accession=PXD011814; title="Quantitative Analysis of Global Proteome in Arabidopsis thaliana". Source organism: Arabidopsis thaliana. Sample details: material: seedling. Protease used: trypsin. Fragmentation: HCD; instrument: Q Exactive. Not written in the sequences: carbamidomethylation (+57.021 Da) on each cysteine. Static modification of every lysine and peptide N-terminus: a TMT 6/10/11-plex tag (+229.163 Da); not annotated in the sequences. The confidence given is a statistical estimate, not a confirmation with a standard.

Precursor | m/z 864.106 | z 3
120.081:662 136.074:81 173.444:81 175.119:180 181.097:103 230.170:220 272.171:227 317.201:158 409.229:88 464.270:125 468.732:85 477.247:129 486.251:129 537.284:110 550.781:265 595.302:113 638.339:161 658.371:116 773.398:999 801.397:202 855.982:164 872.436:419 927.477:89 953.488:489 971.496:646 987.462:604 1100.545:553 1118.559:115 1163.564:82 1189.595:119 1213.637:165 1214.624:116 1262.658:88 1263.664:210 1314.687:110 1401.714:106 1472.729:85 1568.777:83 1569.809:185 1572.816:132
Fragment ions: 175.119 (y1 +R) | 272.171 (y2 +P) | 409.229 (y3 +H) | 537.284 (y4 +Q) | 638.339 (y5 +T) | 801.397 (y6 +Y) | 872.436 (y7 +A) | 987.462 (y8 +D) | 1100.545 (y9 +L) | 550.781 (y9++) | 1213.637 (y10 +I) | 1314.687 (y11 +T) | 1401.714 (y12 +S) | 1472.729 (y13 +A) | 658.371 (b4) | 773.398 (b5 +D) | 971.496 (b7 +PT) | 1118.559 (b8 +F) | 1189.595 (b9 +A) | 953.488 (b7-H2O) | 120.081 (Imm-F) | 136.074 (Imm-Y) | 230.170 (whole tag)
Interpretation: INSNDPTFASTILDAYTQHPR
Chance of being right: 0.99
Competing matches: -
Mods: only the fixed ones
Formula: C111[13C]4H177N30[15N]O37
Share of listed intensity explained: 76%
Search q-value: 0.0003
Residues the ladder does not order: I1-N4, P6-T7